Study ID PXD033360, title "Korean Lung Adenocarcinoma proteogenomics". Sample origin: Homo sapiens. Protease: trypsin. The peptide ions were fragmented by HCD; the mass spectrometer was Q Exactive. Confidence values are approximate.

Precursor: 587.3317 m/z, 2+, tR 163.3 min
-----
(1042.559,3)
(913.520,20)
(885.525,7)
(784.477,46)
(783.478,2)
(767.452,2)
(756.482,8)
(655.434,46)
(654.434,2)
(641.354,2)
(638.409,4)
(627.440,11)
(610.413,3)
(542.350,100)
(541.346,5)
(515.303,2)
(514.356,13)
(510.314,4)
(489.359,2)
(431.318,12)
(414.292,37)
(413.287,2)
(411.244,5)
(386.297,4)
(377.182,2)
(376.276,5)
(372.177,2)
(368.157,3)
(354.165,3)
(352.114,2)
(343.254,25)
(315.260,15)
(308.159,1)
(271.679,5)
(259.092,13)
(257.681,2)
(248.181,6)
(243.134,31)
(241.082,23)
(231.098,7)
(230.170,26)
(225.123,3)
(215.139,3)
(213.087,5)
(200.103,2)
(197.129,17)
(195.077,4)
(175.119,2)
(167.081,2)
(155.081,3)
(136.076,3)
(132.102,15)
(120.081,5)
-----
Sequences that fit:
1. (+229.16)-IAQLEEEL (0.99)
PTMs: a TMT 6/10/11-plex tag on the N-terminus
Molecular formula: C49[13C]4H89N10[15N]O18
Calculated mass: 1172.6492 Da
Explained intensity: 80%
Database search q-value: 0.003
Measured neutral mass: 1172.649 Da
Order not shown by the fragments: none
Fragment ions:
132.102	y1
200.103	int AQ
230.170	tag ion
231.098	int EE-CO
241.082	int EE-H2O
243.134	y2-H2O
259.092	int EE
315.260	a1
343.254	b1
372.177	y3-H2O
386.297	a2
414.292	b2
514.356	a3
542.350	b3
627.440	a4
638.409	b4-NH3
655.434	b4
756.482	a5
767.452	b5-NH3
784.477	b5
885.525	a6
913.520	b6
1042.559	b7